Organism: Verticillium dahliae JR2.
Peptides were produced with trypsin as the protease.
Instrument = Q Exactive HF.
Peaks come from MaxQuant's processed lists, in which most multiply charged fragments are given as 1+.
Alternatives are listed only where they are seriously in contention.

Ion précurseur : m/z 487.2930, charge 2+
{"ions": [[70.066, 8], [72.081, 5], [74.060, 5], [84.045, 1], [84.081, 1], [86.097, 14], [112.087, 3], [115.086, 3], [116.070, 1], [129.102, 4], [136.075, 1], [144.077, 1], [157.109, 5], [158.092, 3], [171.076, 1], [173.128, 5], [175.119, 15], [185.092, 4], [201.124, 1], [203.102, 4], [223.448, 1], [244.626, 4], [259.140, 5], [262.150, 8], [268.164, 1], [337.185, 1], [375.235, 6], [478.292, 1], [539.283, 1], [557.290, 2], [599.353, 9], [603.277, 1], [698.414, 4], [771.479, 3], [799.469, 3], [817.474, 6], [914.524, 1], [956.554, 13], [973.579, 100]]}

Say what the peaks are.
* 175.119 = y1+ +R
* 375.235 = y3+ +VT
* 817.474 = y7+
* 599.353 = b5+
* 698.414 = b6+ +V
* 799.469 = b7+ +T
* 157.109 = y1-H2O+
* 158.092 = y1-NH3+
* 259.140 = y2-NH3+
* 478.292 = precursor-H2O++
* 973.579 = precursor+
* 72.081 = V immonium
* 74.060 = T immonium
* 84.045 = E-H2O immonium
* 86.097 = L/I immonium
* 112.087 = R-NH3 immonium

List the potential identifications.
RSLLEVTR (probable, 95%)

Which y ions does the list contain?
y1, y3 and y7.